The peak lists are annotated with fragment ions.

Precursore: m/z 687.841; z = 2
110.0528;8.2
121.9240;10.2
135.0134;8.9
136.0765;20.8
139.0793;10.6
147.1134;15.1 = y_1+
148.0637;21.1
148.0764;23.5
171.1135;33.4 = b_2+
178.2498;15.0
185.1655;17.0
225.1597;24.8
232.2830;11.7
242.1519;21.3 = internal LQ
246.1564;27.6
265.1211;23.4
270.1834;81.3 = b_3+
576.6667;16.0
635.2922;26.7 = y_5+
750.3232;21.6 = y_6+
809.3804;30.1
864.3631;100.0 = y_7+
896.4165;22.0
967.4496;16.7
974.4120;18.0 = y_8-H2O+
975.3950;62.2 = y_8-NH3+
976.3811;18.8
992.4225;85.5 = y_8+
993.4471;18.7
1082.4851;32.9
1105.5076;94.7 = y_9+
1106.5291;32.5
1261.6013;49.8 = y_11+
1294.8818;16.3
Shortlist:
  IGVLQNDTEEEK: 99%
Modified residues: none
Molecular formula: C57H95N15O24
Organism: Caenorhabditis elegans
Residues whose order the peaks leave open: T8-E11

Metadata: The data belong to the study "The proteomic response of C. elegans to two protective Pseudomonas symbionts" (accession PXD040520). Material from Caenorhabditis elegans was analysed. Conditions of this sample: material: whole body; genotype: wild type; treatment: Pseudomonas lurida MYb11; time: 12 h post L4 (young adult); medium: peptone-free medium plates. Peptides were produced with trypsin as the protease. Setup: Orbitrap Fusion Lumos, HCD.